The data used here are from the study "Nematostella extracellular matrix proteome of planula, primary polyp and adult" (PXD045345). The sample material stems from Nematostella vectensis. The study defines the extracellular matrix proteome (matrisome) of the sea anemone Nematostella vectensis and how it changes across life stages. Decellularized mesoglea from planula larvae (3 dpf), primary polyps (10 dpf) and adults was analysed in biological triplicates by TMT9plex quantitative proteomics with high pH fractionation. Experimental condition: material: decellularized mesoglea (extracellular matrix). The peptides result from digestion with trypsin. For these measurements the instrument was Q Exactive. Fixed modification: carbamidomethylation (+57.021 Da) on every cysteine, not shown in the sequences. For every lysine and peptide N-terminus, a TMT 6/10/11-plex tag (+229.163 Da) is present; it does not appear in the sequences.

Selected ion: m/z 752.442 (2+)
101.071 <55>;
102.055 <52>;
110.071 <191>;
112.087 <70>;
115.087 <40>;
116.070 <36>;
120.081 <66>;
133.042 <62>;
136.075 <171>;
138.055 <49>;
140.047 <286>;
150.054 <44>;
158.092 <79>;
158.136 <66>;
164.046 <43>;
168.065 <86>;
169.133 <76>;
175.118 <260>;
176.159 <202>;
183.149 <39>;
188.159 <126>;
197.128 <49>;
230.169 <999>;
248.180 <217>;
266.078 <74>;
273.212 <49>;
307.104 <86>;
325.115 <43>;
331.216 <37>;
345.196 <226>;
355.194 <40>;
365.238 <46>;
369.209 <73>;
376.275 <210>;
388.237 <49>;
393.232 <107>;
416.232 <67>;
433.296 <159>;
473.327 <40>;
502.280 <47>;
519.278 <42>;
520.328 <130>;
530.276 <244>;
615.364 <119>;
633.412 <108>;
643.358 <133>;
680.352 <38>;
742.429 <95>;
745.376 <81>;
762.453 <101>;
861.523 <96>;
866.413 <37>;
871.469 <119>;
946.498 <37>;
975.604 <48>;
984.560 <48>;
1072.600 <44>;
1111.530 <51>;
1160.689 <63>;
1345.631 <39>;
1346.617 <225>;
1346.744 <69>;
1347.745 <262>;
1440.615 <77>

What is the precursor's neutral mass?
1502.869 Da, i.e. (m/z − 1.00728) × 2.

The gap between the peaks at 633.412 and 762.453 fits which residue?
The residue mass of glutamate (E) is 129.043, which matches the gap of 129.041.

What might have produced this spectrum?
DANIVELSGK, 99%

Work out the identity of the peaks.
mz,ion
102.06,immonium E
230.17,whole tag
345.20,b(1)
376.28,y(1)
388.24,a(2)
416.23,b(2)
433.30,y(2)
502.28,a(3)
520.33,y(3)
530.28,b(3)
615.36,a(4)
633.41,y(4)
643.36,b(4)
742.43,b(5)
762.45,y(5)
861.52,y(6)
871.47,b(6)
984.56,b(7)

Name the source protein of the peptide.
Myosin motor domain-containing protein (NEMVEDRAFT_v1g60683, A7RUF8), residues 366 to 375.